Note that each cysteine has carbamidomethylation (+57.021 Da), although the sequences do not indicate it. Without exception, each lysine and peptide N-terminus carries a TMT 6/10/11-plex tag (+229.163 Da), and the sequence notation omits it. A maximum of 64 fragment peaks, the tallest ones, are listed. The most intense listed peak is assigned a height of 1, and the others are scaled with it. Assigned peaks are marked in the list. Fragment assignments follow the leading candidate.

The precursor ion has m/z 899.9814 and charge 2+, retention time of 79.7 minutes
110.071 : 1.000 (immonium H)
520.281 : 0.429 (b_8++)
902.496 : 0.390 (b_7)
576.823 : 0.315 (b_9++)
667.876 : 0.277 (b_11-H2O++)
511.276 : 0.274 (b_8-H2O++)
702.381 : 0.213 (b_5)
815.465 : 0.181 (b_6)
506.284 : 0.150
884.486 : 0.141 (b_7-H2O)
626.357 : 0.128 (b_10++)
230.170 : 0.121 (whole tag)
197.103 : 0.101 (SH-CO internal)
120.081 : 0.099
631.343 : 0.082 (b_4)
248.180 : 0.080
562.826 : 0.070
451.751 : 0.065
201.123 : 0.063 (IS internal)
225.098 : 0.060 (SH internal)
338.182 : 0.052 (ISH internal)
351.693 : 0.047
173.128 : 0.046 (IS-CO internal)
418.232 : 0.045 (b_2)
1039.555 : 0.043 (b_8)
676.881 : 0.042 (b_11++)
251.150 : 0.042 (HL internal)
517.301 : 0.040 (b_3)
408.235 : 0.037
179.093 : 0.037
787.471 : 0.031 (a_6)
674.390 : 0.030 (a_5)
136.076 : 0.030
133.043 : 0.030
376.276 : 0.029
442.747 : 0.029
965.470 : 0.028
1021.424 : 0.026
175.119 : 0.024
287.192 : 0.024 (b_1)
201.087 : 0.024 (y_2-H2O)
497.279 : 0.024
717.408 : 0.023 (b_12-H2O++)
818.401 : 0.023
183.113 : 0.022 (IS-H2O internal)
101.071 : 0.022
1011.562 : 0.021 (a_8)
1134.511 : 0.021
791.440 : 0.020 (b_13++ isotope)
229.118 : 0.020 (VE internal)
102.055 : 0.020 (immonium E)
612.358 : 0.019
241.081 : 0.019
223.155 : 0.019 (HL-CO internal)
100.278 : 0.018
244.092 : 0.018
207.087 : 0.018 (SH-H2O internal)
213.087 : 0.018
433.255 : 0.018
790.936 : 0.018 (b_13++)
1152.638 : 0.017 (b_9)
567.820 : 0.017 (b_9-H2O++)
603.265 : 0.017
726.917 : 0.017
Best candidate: GMVNAISHLVTVEEA
Certainty: 0.99
Modified residues: only the fixed ones
Elemental formula: C75[13C]4H132N19[15N]O25S
Precursor error: -0.8 ppm
Share of listed intensity explained: 81%
Bond coverage: 12 of 14
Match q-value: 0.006
Precursor neutral mass: 1797.948 Da

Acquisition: The proteins underwent trypsin digestion. MS/MS on Q Exactive, fragmentation by HCD.